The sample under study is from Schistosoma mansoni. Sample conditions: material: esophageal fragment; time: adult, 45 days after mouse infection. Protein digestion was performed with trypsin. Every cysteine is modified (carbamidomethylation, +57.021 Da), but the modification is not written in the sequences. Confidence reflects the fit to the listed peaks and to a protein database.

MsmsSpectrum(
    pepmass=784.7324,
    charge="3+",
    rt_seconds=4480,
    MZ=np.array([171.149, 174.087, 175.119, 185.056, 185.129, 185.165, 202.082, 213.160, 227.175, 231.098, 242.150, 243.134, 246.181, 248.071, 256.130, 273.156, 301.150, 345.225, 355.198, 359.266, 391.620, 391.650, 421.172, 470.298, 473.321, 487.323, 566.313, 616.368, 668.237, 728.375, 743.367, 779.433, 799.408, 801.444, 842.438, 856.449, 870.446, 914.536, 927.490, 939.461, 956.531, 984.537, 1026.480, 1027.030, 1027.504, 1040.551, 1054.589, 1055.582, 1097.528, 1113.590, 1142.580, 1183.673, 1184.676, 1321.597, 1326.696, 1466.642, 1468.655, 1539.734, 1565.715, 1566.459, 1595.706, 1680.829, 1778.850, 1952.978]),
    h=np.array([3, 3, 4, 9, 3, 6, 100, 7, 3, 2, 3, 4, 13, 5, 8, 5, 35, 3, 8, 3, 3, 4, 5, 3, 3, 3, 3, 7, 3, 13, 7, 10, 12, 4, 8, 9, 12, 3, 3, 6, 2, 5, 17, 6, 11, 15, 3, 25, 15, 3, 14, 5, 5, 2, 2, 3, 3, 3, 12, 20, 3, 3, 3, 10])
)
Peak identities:
y2 246.181
y3 359.266
y4 487.323
y5 616.368
y6 779.433
y7 939.461
y9 1097.528
y16 1952.978
b2 202.082
b3 301.150
b10 1142.580
b12 1326.696
y4-NH3 470.298
b2-NH3 185.056
a2 174.087
a3 273.156
int. LA 185.129
int. IV-CO 185.165
int. IV 213.160
int. QL 242.150
int. EL 243.134
int. SC 248.071
int. YEQ 421.172
Best candidate: SNVVSQLREELASCYEQIVK
Match probability: 0.99
Formula: C100H166N28O35S
Error: -1.6 ppm
Matched intensity: 50%
Bond coverage: 12 of 19
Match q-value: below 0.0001
Observed mass: 2351.175 Da